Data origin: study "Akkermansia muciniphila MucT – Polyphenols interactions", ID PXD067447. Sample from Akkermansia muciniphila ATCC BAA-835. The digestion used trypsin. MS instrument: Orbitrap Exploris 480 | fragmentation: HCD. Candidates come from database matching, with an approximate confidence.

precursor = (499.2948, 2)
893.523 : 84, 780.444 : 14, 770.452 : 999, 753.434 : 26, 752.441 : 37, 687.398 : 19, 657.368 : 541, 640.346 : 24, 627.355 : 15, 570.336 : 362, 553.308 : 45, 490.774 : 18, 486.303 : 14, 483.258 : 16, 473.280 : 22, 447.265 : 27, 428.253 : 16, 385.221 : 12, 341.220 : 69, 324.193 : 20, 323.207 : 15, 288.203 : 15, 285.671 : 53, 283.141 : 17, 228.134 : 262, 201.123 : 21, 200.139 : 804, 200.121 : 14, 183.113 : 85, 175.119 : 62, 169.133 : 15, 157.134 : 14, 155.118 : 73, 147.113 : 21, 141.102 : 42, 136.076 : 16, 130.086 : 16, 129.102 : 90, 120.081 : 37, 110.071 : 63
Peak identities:
175.119,y1+
288.203,y2+
473.280,y4+
570.336,y5+
285.671,y5++
657.368,y6+
770.452,y7+
228.134,b2+
341.220,b3+
428.253,b4+
385.221,y3-NH3+
553.308,y5-NH3+
640.346,y6-NH3+
752.441,y7-H2O+
323.207,b3-H2O+
324.193,b3-NH3+
200.139,a2+
183.113,int LS-H2O
201.123,int LS
283.141,int PAN
Sequences that fit: {"NILSPANLR": 0.75, "NILSPANIR": 0.20}
Leucine and isoleucine cannot be told apart here.
Measured neutral mass: 996.575 Da